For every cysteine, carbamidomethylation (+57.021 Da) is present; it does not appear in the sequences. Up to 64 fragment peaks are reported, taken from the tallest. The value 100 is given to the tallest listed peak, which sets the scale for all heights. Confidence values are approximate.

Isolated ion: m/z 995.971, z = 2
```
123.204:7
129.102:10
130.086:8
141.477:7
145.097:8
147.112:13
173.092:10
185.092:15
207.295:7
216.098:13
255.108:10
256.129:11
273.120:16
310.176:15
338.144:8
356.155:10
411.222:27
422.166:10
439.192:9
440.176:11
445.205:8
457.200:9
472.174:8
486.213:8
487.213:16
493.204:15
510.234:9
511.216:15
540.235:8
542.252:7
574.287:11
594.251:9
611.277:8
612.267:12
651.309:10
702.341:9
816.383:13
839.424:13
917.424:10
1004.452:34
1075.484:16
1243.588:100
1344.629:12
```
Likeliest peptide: ATTNGTTTPAASTNGAYTYK (prob. 0.99)
Formula: C84H131N23O33
Theoretical neutral mass: 1989.9280 Da
Share of listed intensity explained: 62%
Cleavages seen: 13 of 19
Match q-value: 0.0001
Species: Neurospora crassa
Measured neutral mass: 1989.927 Da
Stretches of unproven order: A1-T2, T3-G5, P9-A10, G15-A16
Peak assignments:
129.102 → y(1)-H2O
130.086 → y(1)-NH3
145.097 → a(2)
147.112 → y(1)
173.092 → b(2)
216.098 → int. TN
255.108 → int. TNG-H2O
256.129 → b(3)-H2O
273.120 → int. TNG
310.176 → y(2)
411.222 → y(3)
445.205 → b(5)
542.252 → int. PAASTN
574.287 → y(4)
702.341 → y(6)
816.383 → y(7)
917.424 → y(8)
1004.452 → y(9)
1075.484 → y(10)
1243.588 → y(12)
1344.629 → y(13)

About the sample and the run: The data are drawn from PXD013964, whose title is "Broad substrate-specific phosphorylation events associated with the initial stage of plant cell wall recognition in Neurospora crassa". Species of origin: Neurospora crassa. Experimental condition: strain: FGSC 2489; genotype: wild type; medium: Vogel's salts, pre-grown on 2% sucrose; treatment: glucomannodextrins; dose: 2 mM; time: 2 minute. The protein sample was treated with trypsin for digestion. MS instrument: Q Exactive.